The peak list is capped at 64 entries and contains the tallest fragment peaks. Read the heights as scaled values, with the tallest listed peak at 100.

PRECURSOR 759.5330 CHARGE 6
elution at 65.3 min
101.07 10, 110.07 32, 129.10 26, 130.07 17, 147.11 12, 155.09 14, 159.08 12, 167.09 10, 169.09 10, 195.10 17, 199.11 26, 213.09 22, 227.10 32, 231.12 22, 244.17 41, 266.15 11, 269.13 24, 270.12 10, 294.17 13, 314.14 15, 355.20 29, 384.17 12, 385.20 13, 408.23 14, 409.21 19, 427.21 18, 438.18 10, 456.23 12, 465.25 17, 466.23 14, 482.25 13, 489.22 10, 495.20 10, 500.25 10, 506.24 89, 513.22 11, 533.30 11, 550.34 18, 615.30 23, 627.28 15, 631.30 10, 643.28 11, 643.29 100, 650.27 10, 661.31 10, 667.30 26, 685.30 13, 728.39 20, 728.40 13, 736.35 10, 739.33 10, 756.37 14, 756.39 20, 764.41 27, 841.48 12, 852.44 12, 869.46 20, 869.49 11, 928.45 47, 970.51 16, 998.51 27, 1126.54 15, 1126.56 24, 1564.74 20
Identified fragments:
  147.11 y1 +K
  244.17 y2 +P
  928.45 y8
  506.24 b4
  643.29 b5 +H
  756.39 b6 +L
  869.46 b7 +L
  998.51 b8 +E
  1126.56 b9 +Q
  355.20 y3-H2O
  756.37 y6-H2O
  852.44 b7-NH3
  615.30 a5
  728.39 a6
  970.51 a8
  269.13 int PGN
  685.30 int PGNWTE
  110.07 imm(H)
Proposed sequence: YRADHLLEQYEEKHGHPPVNGLADINDPETGQPGNWTEPK
Estimated probability: 60%

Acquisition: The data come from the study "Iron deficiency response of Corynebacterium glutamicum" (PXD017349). The specimen is from Corynebacterium glutamicum ATCC 13032. Conditions of this sample: strain: ATCC 13032; genotype: wild type; material: cells; medium: glucose minimal medium; time: late exponential phase; treatment: regular iron; dose: 36 µM iron. Proteolytic enzyme: trypsin. Instrument: TripleTOF 6600.